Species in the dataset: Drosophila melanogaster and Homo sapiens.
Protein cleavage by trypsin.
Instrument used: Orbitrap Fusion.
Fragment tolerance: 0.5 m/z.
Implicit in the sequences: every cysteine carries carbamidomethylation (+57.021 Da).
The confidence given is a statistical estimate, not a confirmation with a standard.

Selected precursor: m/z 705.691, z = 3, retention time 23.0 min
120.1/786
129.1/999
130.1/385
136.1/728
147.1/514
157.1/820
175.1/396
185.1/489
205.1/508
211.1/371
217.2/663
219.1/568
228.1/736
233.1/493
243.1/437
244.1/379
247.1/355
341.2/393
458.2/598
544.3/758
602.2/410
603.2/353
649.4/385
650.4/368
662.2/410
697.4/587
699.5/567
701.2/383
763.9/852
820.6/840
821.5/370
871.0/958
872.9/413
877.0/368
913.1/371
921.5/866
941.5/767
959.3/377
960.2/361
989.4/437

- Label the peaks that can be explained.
  y1 (175.1) | y4 (458.2) | y6 (701.2) | y8 (959.3) | y9^2+ (544.3) | y13^2+ (763.9) | y14^2+ (820.6) | y15^2+ (871.0) | y16^2+ (921.5) | y1-H2O (157.1)

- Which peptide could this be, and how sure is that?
  DGTTTLNLVIKEENEGPER - 0.99